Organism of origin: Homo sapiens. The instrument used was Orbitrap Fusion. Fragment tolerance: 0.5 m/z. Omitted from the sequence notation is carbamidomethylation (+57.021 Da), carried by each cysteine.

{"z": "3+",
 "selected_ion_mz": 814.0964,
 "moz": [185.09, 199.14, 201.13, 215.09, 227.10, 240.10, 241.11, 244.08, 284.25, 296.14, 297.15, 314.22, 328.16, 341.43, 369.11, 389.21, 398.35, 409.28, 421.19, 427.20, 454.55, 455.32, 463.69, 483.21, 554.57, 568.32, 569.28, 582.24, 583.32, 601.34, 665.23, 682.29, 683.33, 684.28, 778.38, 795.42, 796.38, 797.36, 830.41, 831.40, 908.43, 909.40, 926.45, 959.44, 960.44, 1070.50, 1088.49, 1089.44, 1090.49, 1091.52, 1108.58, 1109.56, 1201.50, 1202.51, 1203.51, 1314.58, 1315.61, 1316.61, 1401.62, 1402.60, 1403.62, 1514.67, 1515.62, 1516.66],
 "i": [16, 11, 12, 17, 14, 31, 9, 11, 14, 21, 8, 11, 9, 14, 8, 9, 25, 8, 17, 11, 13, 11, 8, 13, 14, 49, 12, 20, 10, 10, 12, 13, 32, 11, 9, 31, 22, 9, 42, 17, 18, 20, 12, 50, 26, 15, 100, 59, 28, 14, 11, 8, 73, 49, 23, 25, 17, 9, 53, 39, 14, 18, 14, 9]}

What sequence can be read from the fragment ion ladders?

Since the precursor at m/z 814.0964 has charge 3+, its neutral mass is 2439.267 Da.

y series, C-terminal residue first, counted from water plus a proton (19.018):
y? 185.09: +166.07 = unidentified residues
y? 284.25: +99.16 = V
y? 421.19: +136.94 = H
y? 568.32: +147.13 = F
y? 683.33: +115.01 = D
y? 830.41: +147.08 = F
y? 959.44: +129.03 = E
y? 1088.49: +129.05 = E
y? 1201.50: +113.01 = L/I
y? 1314.58: +113.08 = L/I
y? 1401.62: +87.04 = S
y? 1514.67: +113.05 = L/I
Last y ion to whole peptide (MH+): 925.60 = unidentified residues

These singly charged ions give only part of the sequence: [925.60]LSLLEEFDFHV[166.07]. L stands for leucine or isoleucine, which have the same mass.

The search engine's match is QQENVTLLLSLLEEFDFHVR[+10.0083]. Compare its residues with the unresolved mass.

QQENVTLL weighs 925.487, for the gap of 925.60.
R[+10.0083] weighs 166.109, for the gap of 166.07.
Its calculated mass is 2439.267 Da, and the precursor gives 2439.267.

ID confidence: 99%
Fragment annotation:
  185.09 y1
  240.10 b2-NH3
  284.25 y2
  369.11 b3-NH3
  421.19 y3
  483.21 b4-NH3
  568.32 y4
  569.28 y4 13C
  582.24 b5-NH3
  583.32 b5-NH3 13C
  601.34 y9^2
  665.23 y5-H2O
  682.29 b6-H2O
  683.33 y5
  684.28 y5 13C
  795.42 b7-H2O
  830.41 y6
  831.40 y6 13C
  908.43 b8-H2O
  909.40 b8-NH3
  926.45 b8
  959.44 y7
  960.44 y7 13C
  1088.49 y8
  1089.44 y8 13C
  1108.58 b10-H2O
  1109.56 b10-H2O 13C
  1201.50 y9
  1202.51 y9 13C
  1314.58 y10
  1315.61 y10 13C
  1401.62 y11
  1402.60 y11 13C
  1514.67 y12
  1515.62 y12 13C